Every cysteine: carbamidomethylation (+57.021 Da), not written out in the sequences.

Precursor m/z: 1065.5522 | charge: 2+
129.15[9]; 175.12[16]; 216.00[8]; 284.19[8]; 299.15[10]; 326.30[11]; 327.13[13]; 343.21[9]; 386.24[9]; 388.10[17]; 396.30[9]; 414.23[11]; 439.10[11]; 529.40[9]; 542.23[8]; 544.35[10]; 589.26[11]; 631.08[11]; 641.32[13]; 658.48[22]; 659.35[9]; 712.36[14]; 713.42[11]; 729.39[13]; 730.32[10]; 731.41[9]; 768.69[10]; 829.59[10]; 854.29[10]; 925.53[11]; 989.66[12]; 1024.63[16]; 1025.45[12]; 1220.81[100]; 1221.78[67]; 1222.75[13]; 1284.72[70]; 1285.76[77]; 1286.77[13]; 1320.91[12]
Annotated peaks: {"y1": 175.12, "y5": 544.35, "y7": 658.48, "y10": 989.66, "y13": 1284.72, "b4": 388.10, "b6": 589.26, "y7-NH3": 641.32, "b8-H2O": 729.39, "b10-H2O": 925.53}
Peptide: ASQTNSSAVPVVAM[Oxidation]IGGGQLAR
Match probability: 90%
Other contenders: -
Modified residues: oxidation on M14
Monoisotopic mass: 2129.0899 Da
Intensity explained: 27%
Species: Mycolicibacterium smegmatis
Neutral mass: 2129.090 Da
Order not shown by the fragments: A1-T4, N5-S6, S7-V9, P10-V12, A13-I15, G18-A21

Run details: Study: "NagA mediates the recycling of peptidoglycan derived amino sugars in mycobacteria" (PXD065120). The sample under study is from Mycolicibacterium smegmatis. Sample conditions: material: whole cells; medium: Middlebrook 7H9; time: mid-exponential phase (OD600 0.8); genotype: wild type. The proteins underwent trypsin digestion. Acquisition instrument: Orbitrap Fusion. Fragment m/z values are accurate only to about 0.5.